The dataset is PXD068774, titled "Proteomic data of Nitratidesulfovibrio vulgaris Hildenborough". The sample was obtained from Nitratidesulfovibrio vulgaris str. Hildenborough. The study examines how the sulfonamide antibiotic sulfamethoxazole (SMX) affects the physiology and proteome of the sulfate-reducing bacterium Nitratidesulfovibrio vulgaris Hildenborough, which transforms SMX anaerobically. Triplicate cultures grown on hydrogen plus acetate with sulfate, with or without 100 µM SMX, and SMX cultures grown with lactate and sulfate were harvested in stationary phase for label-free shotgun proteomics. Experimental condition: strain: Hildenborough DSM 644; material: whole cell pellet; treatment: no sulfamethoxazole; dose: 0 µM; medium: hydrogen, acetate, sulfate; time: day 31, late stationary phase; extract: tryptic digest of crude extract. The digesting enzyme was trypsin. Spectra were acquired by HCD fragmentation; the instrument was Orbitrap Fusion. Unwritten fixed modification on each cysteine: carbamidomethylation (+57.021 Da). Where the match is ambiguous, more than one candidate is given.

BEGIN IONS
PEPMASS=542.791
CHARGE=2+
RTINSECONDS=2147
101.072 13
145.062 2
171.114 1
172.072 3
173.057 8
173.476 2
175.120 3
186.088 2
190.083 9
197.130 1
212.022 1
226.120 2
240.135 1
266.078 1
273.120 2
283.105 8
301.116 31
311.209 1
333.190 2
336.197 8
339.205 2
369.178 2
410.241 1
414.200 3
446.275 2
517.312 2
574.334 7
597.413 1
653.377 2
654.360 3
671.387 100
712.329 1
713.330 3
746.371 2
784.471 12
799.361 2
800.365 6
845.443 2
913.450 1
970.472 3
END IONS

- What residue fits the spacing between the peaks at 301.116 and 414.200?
  gap=113.084; residue=leucine or isoleucine (L/I); residue mass=113.084

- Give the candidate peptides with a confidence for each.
  DGQLPGALASR
How sure: high, 99%

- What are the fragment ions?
  Q immonium = 101.07 | a2 = 145.06 | b2 = 173.06 | y1 = 175.12 | int GQ = 186.09 | int PGA = 226.12 | a3 = 273.12 | b3-H2O = 283.11 | b3 = 301.12 | y3 = 333.19 | y7++ = 336.20 | int QLP = 339.21 | int PGALA = 410.24 | b4 = 414.20 | y4 = 446.28 | y5 = 517.31 | y6 = 574.33 | y7-H2O = 653.38 | y7-NH3 = 654.36 | y7 = 671.39 | y8 = 784.47

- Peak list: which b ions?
  b2, b3 and b4.